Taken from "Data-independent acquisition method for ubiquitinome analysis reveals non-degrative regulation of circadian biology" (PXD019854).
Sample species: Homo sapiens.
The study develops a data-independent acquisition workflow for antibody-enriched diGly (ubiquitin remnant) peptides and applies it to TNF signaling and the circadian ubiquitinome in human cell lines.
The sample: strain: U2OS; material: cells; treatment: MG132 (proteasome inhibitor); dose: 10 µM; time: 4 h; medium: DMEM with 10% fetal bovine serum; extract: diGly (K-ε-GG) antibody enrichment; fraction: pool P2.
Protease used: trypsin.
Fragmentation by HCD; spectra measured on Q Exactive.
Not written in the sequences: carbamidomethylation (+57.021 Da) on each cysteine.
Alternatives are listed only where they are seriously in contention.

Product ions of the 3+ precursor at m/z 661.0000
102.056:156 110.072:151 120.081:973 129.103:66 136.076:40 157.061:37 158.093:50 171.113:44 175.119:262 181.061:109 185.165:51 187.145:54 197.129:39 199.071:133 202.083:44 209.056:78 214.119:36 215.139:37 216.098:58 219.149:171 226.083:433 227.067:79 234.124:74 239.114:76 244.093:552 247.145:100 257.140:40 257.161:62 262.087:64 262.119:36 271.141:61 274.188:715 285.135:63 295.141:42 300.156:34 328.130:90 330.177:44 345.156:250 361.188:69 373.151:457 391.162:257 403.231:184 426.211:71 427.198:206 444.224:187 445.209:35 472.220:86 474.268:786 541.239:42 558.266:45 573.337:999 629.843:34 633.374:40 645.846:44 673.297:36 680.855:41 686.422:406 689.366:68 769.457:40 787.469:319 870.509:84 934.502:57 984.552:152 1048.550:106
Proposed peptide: ENFVNSK[+114.0429]NM[+15.9949]TLVAEVR, probability 0.99
PTMs: a diglycine remnant of ubiquitin on K7 and oxidation on M9; Mass error: +2.4 ppm; From protein: ATP-dependent RNA helicase DHX33 (DHX33, Q9H6R0); Measured neutral mass: 1979.978 Da
Identified fragments: 573.337 y_5 | 120.081 imm(F) | 474.268 y_4 | 274.188 y_2 | 244.093 b_2 | 373.151 b_3-H2O | 226.083 b_2-H2O | 686.422 y_6 | 787.469 y_7 | 175.119 y_1 | 391.162 b_3 | 444.224 internal-NSK[+114.0429] | 403.231 y_3 | 219.149 internal-FV-CO | 102.056 a_1 | 984.552 y_9-CH4SO | 1048.550 y_9 | 247.145 internal-FV | 472.220 b_4-H2O | 870.509 y_8-CH4SO | 227.067 b_2-NH3 | 234.124 internal-NF-CO | 426.211 internal-NSK[+114.0429]-H2O | 361.188 internal-NFV | 689.366 y_11++ | 262.087 internal-NM[+15.9949] | 257.161 y_2-NH3 | 216.098 a_2 | 934.502 y_8 | 187.145 internal-TL-CO | 158.093 y_1-NH3 | 558.266 internal-NSK[+114.0429]N | 171.113 internal-VA | 330.177 internal-SK[+114.0429] | 202.083 internal-NS | 645.846 y_10++ | 680.855 y_11-NH3++ | 769.457 y_7-H2O | 197.129 internal-TL-H2O | 215.139 internal-TL | 214.119 internal-VN | 673.297 b_6-H2O | 262.119 internal-NF | 300.156 internal-VAE